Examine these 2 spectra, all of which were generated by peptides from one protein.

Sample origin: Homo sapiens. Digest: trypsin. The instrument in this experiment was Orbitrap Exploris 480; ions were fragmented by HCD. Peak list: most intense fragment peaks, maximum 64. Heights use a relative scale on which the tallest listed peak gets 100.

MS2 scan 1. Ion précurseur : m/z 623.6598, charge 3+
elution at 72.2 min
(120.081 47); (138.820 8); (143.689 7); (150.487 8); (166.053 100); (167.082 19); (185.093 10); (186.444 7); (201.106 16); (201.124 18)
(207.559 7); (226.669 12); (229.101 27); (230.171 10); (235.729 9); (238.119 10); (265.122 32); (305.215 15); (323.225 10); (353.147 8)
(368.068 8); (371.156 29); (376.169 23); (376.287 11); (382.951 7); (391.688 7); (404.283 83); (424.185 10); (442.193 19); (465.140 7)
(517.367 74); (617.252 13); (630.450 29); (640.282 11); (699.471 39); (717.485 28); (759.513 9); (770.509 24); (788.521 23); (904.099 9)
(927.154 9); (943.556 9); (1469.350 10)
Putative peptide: [TMTpro]-VIISAPSADAPMFVM[Oxidation]
Est. probability: 99%
Annotated peaks: 120.081 Imm-F, 166.053 y1, 167.082 int(PS-H2O), 185.093 int(PS), 201.106 int(PM-CO), 201.124 y2-CH4SO, 229.101 int(PM), 265.122 y2, 305.215 intact tag, 371.156 int(PSAD), 376.169 int(PMF), 376.287 a1, 404.283 b1, 442.193 int(PSADA), 517.367 b2, 630.450 b3, 640.282 y5, 699.471 b4-H2O, 717.485 b4, 770.509 b5-H2O, 788.521 b5

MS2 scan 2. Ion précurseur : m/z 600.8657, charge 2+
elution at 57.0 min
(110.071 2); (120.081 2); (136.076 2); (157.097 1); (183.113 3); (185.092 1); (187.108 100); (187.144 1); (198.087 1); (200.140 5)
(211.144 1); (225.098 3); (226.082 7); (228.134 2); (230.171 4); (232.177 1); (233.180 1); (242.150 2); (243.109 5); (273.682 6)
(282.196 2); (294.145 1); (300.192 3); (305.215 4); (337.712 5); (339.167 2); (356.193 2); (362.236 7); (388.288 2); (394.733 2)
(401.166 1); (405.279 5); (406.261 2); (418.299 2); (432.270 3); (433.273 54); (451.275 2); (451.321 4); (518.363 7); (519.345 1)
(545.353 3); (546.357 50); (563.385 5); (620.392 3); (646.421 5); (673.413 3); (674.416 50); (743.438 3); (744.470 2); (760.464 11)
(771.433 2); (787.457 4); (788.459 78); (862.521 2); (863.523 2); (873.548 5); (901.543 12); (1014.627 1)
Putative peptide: [TMTpro]-GALQNIIPA
Est. probability: 99%
Annotated peaks: 187.108 y2, 200.140 int(NI-CO), 211.144 int(IP), 228.134 int(NI), 242.150 int(LQ), 243.109 int(QN), 300.192 y3, 305.215 intact tag, 356.193 int(LQN), 362.236 b1, 405.279 a2, 433.273 b2, 518.363 a3, 546.357 b3, 646.421 a4, 674.416 b4, 760.464 a5, 771.433 b5-NH3, 788.459 b5, 873.548 a6, 901.543 b6, 1014.627 b7

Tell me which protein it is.
Glyceraldehyde-3-phosphate dehydrogenase (GAPDH, P04406).

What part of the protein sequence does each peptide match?
VIISAPSADAPMFVM (119-133), GALQNIIPA (201-209).

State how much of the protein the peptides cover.
7% of the protein: 24 of 335 residues.